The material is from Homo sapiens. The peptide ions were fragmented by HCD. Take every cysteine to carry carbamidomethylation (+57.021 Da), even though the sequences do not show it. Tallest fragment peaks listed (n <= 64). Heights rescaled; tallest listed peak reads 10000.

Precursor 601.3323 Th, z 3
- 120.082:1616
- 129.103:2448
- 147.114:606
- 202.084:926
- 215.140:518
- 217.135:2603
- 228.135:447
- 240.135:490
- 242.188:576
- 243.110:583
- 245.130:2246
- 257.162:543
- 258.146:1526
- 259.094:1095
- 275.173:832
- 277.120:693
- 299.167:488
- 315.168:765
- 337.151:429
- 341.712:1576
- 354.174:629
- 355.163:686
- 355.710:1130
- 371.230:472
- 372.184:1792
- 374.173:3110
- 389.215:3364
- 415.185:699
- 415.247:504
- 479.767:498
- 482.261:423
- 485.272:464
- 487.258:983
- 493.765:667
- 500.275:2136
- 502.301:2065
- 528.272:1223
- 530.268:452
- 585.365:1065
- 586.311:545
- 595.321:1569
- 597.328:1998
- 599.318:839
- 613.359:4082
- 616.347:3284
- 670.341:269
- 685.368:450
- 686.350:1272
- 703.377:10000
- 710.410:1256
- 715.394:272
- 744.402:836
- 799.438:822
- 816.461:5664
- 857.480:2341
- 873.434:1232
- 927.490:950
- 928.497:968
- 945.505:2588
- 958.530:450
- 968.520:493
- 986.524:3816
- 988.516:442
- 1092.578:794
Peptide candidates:
- LKEEIPFELSNLNQK [secure, 99%]
Modifications: none | Formula: C81H132N20O26 | Precursor error: +7.2 ppm | Matched intensity: 83% | Backbone bonds with an ion: 13 of 14 | From protein: Deuterosome assembly protein 1 (DEUP1, Q05D60) | Observed mass: 1800.975 Da | Stretches of unproven order: L1-K2
Ions assigned: imm(F) at 120.082, y1-H2O at 129.103, y1 at 147.114, internal SN at 202.084, internal PF-CO at 217.135, internal NL at 228.135, b2 at 242.188, internal NQ at 243.110, internal PF at 245.130, y2-H2O at 257.162, y2-NH3 at 258.146, internal EE at 259.094, y2 at 275.173, internal FE at 277.120, internal LSN at 315.168, b6²⁺ at 355.710, b3 at 371.230, internal PFE at 374.173, y3 at 389.215, b4-H2O at 482.261, y4-NH3 at 485.272, internal EIPF at 487.258, b8²⁺ at 493.765, b4 at 500.275, y4 at 502.301, a5 at 585.365, y10-H2O²⁺ at 586.311, y10²⁺ at 595.321, y5-NH3 at 599.318, b5 at 613.359, y5 at 616.347, y6-H2O at 685.368, y6-NH3 at 686.350, y6 at 703.377, b6 at 710.410, y7-NH3 at 799.438, y7 at 816.461, b7 at 857.480, y8-H2O at 927.490, y8-H2O+i at 928.497, y8 at 945.505, a8 at 958.530, b8-H2O at 968.520, b8 at 986.524, y9 at 1092.578